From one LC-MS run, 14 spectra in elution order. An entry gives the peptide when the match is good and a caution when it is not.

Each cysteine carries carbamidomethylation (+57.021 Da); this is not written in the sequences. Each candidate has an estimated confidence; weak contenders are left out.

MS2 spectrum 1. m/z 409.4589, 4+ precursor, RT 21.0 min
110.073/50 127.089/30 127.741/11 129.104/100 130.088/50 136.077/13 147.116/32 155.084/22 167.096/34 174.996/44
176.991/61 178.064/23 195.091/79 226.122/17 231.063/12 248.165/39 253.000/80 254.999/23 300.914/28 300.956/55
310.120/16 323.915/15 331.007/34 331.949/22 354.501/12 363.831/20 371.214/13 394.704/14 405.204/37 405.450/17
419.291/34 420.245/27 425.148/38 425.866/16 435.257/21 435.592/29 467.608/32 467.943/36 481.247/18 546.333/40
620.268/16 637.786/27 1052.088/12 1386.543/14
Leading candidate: GHDDENKVGHGGAITK
Probability correct: 99%
Other possibilities: none in contention
Cleavages seen: 8 of 15
Matched peaks: 110.073 [imm H], 129.104 [y1-18], 130.088 [y1-17], 147.116 [y1], 167.096 [a2], 195.091 [b2], 248.165 [y2], 310.120 [b3], 363.831 [b10^3], 405.204 [precursor-17^4], 420.245 [y9^2], 425.148 [b4], 546.333 [y6], 637.786 [b13^2]

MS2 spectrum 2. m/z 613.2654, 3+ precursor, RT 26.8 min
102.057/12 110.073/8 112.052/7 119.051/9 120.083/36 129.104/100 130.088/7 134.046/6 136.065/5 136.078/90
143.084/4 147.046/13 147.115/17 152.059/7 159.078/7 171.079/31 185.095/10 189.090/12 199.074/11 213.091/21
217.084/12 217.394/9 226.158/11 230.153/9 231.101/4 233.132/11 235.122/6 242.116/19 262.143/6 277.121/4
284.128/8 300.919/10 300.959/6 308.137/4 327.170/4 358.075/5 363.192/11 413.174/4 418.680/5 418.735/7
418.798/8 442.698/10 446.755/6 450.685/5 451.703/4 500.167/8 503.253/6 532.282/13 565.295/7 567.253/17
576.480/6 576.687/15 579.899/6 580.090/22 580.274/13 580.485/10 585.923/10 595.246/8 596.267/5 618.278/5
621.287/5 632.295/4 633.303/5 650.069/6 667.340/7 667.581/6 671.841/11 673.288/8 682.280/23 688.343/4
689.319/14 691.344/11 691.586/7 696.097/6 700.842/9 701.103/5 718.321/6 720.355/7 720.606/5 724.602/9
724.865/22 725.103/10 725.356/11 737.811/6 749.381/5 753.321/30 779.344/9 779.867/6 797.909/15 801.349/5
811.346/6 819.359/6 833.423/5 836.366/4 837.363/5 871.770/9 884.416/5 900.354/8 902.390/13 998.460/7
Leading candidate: ESFEKDTTM[+15.9949]ADGM[+15.9949]SEK
Probability correct: 99%
Other possibilities: none in contention
Cleavages seen: 11 of 15
Matched peaks: 102.057 [a1], 120.083 [imm F], 129.104 [y1-18], 130.088 [y1-17], 147.115 [y1], 189.090 [a2], 199.074 [b2-18], 217.084 [b2], 284.128 [y5^2], 363.192 [y3], 418.680 [y8-64^2], 450.685 [y8^2], 503.253 [y5-64], 567.253 [y5], 618.278 [y6-64], 621.287 [b5], 673.288 [y12^2], 682.280 [y6], 689.319 [y7-64], 718.321 [b6-18], 737.811 [y13^2], 753.321 [y7], 779.344 [y14-64^2], 811.346 [y14^2], 819.359 [b7-18], 837.363 [b7], 900.354 [y8]

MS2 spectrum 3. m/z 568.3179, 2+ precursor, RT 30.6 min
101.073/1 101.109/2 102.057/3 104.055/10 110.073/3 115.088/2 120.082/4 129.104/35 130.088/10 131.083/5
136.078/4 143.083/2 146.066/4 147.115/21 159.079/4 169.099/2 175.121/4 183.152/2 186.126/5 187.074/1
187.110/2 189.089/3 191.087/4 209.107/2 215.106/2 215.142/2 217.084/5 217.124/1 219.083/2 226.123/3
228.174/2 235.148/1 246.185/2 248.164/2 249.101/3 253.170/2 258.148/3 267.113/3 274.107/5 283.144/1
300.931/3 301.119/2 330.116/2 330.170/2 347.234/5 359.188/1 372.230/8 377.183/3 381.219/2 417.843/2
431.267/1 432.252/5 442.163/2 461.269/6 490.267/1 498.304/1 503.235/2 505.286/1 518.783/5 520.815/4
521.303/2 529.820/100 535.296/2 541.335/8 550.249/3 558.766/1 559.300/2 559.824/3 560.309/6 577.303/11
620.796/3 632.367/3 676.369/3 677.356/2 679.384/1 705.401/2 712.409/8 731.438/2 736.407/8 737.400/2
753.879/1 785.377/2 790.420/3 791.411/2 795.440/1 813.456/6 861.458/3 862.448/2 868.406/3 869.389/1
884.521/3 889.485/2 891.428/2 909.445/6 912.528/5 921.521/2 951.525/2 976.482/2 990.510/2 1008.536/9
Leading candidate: VDGKGGIQSFK
Probability correct: 80%
Other possibilities: none in contention
Matched peaks: 101.073 [imm Q], 101.109 [imm K], 120.082 [imm F], 129.104 [y1-18], 130.088 [y1-17], 147.115 [y1], 187.110 [a2], 215.106 [b2], 381.219 [y3], 461.269 [y9^2], 518.783 [y10^2], 679.384 [y6], 736.407 [y7], 737.400 [b8-18], 921.521 [y9]
Apparently also in the isolation window: KGGYVISPSTK [z=2] - 186.126 [b2], 248.164 [y2], 432.252 [y4], 505.286 [b5], 632.367 [y6], 705.401 [b7], 731.438 [y7], 889.485 [b9], 951.525 [y9]

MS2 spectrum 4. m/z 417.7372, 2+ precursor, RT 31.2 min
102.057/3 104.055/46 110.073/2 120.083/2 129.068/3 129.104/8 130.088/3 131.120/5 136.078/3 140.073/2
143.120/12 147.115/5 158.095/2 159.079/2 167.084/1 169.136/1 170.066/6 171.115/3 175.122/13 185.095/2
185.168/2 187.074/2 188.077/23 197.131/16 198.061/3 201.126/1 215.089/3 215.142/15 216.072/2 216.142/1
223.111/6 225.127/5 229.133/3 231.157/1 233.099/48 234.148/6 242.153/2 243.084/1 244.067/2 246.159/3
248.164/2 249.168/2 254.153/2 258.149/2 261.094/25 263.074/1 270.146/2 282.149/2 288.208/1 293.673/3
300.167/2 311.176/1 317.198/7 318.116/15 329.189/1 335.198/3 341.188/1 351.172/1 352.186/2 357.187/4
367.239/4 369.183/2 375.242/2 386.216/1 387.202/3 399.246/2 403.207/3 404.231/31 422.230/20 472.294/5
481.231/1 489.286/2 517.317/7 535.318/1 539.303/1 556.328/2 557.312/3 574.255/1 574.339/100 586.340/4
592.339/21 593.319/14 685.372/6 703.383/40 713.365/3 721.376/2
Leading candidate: EIGISTSK
Probability correct: 90%
Other possibilities: none in contention
Cleavages seen: 6 of 7
Matched peaks: 102.057 [a1], 129.104 [y1-18], 130.088 [y1-17], 147.115 [y1], 215.142 [a2], 225.127 [b2-18], 234.148 [y2], 282.149 [b3-18], 335.198 [y3], 422.230 [y4], 535.318 [y5], 592.339 [y6]
Apparently also in the isolation window: MEGLSAAR [z=2] - 175.122 [y1], 246.159 [y2], 261.094 [b2], 317.198 [y3], 318.116 [b3], 404.231 [y4], 517.317 [y5], 574.339 [y6], 703.383 [y7]

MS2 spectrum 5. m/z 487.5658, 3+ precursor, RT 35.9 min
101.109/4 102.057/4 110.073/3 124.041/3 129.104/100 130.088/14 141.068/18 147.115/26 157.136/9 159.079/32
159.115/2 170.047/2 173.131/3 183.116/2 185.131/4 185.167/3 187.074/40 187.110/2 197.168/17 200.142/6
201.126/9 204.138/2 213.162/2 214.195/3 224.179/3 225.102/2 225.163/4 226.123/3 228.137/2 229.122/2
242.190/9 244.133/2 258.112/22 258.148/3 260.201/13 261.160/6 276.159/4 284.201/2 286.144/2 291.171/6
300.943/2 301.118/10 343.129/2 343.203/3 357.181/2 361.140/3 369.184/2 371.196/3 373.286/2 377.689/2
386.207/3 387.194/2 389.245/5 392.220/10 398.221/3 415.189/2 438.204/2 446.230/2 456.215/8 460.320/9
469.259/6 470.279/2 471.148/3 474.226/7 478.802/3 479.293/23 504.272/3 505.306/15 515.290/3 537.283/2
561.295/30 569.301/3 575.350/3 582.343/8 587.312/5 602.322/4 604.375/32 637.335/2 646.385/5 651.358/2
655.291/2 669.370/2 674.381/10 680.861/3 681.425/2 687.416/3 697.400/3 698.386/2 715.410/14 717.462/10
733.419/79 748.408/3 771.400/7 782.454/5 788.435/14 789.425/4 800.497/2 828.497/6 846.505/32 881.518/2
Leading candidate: not identified

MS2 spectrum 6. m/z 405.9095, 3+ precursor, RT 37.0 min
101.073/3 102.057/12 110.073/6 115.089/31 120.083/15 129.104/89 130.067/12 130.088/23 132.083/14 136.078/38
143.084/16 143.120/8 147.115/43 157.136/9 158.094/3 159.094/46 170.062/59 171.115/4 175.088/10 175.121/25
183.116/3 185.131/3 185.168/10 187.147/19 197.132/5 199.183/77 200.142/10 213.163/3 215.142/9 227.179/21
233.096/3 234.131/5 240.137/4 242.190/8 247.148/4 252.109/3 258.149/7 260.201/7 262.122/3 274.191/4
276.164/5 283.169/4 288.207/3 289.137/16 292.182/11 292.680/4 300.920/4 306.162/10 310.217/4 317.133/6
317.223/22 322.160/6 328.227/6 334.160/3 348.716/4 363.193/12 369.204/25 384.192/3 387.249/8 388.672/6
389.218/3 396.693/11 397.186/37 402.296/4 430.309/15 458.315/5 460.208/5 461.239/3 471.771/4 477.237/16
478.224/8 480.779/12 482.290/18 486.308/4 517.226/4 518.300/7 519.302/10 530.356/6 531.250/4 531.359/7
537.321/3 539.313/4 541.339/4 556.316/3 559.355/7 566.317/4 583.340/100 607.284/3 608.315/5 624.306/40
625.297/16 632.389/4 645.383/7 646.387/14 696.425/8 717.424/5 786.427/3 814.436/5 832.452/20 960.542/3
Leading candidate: none found

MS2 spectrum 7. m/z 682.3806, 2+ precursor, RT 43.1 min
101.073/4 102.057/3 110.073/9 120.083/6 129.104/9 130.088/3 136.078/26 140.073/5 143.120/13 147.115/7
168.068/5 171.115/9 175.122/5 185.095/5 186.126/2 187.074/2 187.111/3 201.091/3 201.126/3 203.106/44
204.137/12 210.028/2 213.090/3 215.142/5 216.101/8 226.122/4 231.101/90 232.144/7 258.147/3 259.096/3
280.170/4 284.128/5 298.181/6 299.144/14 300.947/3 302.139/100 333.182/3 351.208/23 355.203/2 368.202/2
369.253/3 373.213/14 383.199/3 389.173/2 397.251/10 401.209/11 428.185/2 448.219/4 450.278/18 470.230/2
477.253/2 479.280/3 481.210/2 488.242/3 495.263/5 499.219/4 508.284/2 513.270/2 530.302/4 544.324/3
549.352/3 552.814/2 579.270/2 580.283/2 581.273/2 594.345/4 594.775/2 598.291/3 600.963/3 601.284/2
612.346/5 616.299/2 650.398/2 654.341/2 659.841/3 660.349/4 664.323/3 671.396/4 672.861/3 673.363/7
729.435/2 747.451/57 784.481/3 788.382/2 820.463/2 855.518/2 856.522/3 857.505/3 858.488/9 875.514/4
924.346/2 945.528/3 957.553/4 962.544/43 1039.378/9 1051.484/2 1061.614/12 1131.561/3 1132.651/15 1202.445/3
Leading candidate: no confident match

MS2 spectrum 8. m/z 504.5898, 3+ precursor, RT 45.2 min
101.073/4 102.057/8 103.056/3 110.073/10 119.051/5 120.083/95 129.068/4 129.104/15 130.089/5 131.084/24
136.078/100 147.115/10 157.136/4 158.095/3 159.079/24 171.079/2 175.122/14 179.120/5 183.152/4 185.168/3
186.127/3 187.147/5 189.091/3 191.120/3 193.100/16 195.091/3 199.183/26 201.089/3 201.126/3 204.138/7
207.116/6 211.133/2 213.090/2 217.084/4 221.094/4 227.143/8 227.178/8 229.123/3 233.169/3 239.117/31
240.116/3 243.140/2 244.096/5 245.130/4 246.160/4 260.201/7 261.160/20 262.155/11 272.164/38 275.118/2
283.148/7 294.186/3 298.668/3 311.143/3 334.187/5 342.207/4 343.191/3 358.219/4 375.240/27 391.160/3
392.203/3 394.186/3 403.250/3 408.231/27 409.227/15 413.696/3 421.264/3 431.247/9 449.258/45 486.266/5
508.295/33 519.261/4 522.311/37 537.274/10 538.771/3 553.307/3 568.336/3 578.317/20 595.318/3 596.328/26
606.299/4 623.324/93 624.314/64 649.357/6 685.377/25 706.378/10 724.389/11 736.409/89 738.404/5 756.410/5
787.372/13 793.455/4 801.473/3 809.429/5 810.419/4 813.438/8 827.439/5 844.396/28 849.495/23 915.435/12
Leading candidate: unknown

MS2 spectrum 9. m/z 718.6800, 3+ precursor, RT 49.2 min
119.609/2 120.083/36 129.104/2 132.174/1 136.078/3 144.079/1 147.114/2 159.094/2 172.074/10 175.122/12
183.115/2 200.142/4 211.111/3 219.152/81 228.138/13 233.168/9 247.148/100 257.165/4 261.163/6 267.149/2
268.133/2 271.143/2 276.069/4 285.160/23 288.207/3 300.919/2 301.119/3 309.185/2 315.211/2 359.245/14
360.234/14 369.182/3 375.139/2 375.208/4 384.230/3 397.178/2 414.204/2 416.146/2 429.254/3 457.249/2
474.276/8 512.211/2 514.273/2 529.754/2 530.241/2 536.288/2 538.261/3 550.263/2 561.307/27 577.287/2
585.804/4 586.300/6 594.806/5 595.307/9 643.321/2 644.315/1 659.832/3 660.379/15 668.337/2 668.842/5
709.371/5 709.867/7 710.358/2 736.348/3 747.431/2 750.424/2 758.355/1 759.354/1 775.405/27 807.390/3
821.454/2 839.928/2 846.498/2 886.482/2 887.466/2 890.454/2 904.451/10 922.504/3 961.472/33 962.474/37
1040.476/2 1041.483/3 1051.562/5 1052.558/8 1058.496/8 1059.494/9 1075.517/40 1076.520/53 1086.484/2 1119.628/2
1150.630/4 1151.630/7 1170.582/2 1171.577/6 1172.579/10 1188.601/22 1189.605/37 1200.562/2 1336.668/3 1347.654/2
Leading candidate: CDVTSDEDITTAVTELKEK
Probability correct: 40%
Other possibilities: none in contention
Matched peaks: 129.104 [y1-18], 147.114 [y1], 276.069 [b2], 375.139 [b3], 747.431 [y6], 839.928 [y15^2], 846.498 [y7], 890.454 [y16^2], 1119.628 [y10]
Apparently also in the isolation window: VFLNGEDVSDAIR [z=2] - 175.122 [y1], 247.148 [b2], 288.207 [y2], 359.245 [y3], 360.234 [b3], 474.276 [b4], 561.307 [y5], 775.405 [y7], 904.451 [y8], 961.472 [b9], 1075.517 [y10], 1188.601 [y11]

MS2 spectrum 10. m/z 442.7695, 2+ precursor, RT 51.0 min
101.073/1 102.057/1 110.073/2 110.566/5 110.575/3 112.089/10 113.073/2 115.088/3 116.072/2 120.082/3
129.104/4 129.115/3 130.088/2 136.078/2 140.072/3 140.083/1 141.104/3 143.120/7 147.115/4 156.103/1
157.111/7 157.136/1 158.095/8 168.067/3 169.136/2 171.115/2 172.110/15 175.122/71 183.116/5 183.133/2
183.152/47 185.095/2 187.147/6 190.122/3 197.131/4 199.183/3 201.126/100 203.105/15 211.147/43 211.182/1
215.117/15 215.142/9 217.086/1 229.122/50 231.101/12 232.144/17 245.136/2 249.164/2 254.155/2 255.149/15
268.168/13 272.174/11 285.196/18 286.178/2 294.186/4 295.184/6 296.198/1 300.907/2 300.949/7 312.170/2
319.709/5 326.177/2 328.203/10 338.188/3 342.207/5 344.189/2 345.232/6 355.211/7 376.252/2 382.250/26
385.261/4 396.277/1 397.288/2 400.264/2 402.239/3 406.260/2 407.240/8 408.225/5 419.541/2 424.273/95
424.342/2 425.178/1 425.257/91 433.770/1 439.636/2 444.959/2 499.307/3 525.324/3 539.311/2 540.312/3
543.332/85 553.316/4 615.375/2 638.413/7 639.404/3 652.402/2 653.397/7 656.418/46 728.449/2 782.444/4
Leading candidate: DLLTGLPR
Probability correct: 65%
Other possibilities: none in contention
Matched peaks: 112.089 [imm R-17], 129.115 [imm R], 143.120 [internal GL-28], 157.111 [y1-18], 158.095 [y1-17], 171.115 [internal GL], 175.122 [y1], 183.152 [internal LP-28], 187.147 [internal LT-28], 197.131 [internal LT-18], 201.126 [a2], 211.147 [internal LP], 215.142 [internal LT], 229.122 [b2], 255.149 [y2-17], 268.168 [internal GLP], 272.174 [y2], 319.709 [y6-18^2], 342.207 [b3], 376.252 [y7-18^2], 385.261 [y3], 424.273 [y4-18], 425.257 [y4-17], 525.324 [y5-18], 543.332 [y5], 638.413 [y6-18], 656.418 [y6]

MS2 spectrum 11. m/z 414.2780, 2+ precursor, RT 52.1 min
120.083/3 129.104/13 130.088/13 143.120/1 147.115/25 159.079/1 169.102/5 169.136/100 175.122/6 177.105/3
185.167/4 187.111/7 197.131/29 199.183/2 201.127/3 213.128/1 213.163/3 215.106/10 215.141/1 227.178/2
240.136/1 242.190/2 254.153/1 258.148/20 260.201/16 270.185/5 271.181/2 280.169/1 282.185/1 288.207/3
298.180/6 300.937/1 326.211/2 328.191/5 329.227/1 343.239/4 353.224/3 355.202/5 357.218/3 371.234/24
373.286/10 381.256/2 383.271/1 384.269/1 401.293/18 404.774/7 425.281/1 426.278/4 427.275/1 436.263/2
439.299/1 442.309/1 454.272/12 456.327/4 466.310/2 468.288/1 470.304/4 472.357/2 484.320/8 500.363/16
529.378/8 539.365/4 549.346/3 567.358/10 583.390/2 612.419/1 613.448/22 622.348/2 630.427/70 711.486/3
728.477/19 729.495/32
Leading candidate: VDLVILR
Probability correct: 95%
Other possibilities: none in contention
Cleavages seen: 6 of 6
Matched peaks: 175.122 [y1], 187.111 [a2], 215.106 [b2], 271.181 [y2-17], 288.207 [y2], 328.191 [b3], 384.269 [y3-17], 401.293 [y3], 500.363 [y4], 613.448 [y5], 728.477 [y6]

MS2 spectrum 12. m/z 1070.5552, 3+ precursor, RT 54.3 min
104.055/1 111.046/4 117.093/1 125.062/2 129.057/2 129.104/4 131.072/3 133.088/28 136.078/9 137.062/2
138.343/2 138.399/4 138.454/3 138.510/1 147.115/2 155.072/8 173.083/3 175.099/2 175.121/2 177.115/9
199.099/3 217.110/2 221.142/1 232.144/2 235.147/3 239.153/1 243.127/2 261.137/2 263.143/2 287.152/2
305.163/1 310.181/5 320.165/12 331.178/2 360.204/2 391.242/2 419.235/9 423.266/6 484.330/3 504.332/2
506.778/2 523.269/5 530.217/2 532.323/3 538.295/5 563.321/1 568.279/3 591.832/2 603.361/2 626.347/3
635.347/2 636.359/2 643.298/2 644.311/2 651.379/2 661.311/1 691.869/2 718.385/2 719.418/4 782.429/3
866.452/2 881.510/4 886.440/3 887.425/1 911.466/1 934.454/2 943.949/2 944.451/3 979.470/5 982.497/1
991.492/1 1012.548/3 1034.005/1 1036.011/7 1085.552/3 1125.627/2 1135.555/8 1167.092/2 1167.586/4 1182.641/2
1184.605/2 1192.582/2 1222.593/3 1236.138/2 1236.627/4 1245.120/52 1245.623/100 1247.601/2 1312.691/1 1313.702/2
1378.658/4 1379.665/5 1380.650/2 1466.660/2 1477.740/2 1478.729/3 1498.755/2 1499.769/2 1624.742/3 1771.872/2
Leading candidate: not identified

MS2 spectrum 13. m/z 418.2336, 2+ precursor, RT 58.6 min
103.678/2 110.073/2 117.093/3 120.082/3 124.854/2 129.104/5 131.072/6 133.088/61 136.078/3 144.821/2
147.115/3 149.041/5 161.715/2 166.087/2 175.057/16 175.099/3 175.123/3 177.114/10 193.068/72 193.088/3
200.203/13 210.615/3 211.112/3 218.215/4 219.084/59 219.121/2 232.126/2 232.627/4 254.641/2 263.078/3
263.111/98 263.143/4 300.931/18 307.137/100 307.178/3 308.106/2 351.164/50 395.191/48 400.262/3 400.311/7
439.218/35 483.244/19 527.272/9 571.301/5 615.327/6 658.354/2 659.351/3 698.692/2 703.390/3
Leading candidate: unassigned

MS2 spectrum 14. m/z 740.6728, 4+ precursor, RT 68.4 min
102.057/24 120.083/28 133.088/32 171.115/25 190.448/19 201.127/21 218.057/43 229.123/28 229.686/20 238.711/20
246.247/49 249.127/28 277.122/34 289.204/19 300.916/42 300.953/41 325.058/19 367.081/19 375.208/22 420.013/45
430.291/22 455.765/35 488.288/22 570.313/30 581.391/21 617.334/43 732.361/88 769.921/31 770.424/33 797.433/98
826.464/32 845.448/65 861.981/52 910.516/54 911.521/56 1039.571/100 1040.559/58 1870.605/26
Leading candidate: RIQNVEGLEVVAINDLTDASQLAHLLK
Probability correct: 90%
Other possibilities: none in contention
Cleavages seen: 8 of 26
Matched peaks: 102.057 [imm E], 455.765 [b8^2], 581.391 [y5], 769.921 [y14^2], 770.424 [y14^2 13C], 797.433 [b7], 826.464 [y15^2], 861.981 [y16^2], 910.516 [b8], 911.521 [y17^2], 1039.571 [b9]

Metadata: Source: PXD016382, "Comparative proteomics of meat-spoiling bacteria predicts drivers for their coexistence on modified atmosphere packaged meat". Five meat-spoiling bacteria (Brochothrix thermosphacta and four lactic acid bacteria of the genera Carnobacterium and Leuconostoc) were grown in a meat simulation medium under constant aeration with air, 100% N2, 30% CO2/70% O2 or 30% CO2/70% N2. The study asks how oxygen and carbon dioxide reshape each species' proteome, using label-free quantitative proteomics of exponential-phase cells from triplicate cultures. The sample: material: bacterial cells; medium: meat simulation medium; time: exponential growth phase. Proteolysis: trypsin. Instrument: Q Exactive HF-X (fragmentation by HCD).